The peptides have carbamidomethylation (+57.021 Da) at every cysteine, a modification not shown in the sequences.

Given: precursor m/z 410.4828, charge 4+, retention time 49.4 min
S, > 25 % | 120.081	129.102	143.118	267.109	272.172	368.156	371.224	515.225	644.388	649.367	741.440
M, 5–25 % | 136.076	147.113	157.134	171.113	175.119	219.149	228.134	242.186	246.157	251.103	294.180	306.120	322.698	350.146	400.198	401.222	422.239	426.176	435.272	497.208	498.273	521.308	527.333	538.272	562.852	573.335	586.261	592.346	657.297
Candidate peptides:
* HETFAALKPPFKPR (99%)
Modifications: none
Molecular formula: C78H119N21O18
Theoretical neutral mass: 1637.9042 Da
Error: -1.3 ppm
Share of listed intensity explained: 50%
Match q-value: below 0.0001
Neutral mass: 1637.902 Da
Order not shown by the fragments: H1-E2, P10-K12
Peak identities:
y6(2+)	371.224
y6	741.440
imm F	120.081
b3	368.156
b2	267.109
y2	272.172
y5	644.388
b4	515.225
y7(2+)	435.272
y1	175.119
y5(2+)	322.698
b5	586.261
y9(2+)	527.333
b9(2+)	498.273
b6	657.297
y10(2+)	562.852
internal-LK	242.186
b3-18	350.146

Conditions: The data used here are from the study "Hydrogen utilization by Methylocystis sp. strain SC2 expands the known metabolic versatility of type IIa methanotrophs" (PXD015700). Organism(s): Methylocystis hydrogenophila. The sample: strain: SC2; material: cells. Enzymatic digestion was performed using trypsin. Data acquired on Q Exactive.